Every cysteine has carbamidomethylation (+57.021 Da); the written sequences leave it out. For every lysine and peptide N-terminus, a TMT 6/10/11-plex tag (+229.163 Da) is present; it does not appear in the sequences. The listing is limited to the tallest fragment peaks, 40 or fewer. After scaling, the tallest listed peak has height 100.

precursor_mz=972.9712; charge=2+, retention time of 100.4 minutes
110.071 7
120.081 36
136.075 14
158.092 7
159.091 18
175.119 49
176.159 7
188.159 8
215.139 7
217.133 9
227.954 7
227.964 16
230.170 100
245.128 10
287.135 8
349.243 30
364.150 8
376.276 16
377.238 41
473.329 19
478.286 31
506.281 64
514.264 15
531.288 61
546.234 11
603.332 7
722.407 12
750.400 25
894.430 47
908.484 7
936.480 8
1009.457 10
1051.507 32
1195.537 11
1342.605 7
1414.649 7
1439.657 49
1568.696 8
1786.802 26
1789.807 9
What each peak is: 120.08 immonium F; 158.09 y1-NH3; 159.09 immonium W; 175.12 y1; 217.13 int. PF-CO; 230.17 tag ion; 245.13 int. PF; 287.14 y2-NH3; 349.24 a1; 364.15 int. DFT; 377.24 b1; 478.29 a2; 506.28 b2; 514.26 y4-NH3; 531.29 y4; 546.23 int. PFWD; 603.33 b3; 722.41 a4; 750.40 b4; 894.43 y7; 908.48 a5; 936.48 b5; 1009.46 y8; 1051.51 b6; 1195.54 y9; 1342.61 y10; 1414.65 b9; 1439.66 y11; 1568.70 y12
Putative IDs:
1. FEPFWDFTDNLER [very strong]
PTMs: only the fixed ones | Formula: C89[13C]4H126N19[15N]O26 | Calculated monoisotopic mass: 1943.9257 Da | Matched intensity: 84% | Bonds covered: 8 of 12 | Source protein: Bifunctional arginine demethylase and lysyl-hydroxylase JMJD6 (JMJD6, Q9VD28) | Position in protein: 41-53 | Organism: Drosophila melanogaster | Observed mass: 1943.928 Da | Residues whose order the peaks leave open: F7-D9, N10-E12

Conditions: The sample was taken from Drosophila melanogaster. Digestion enzyme: trypsin. Instrument and fragmentation method: Orbitrap Fusion, HCD.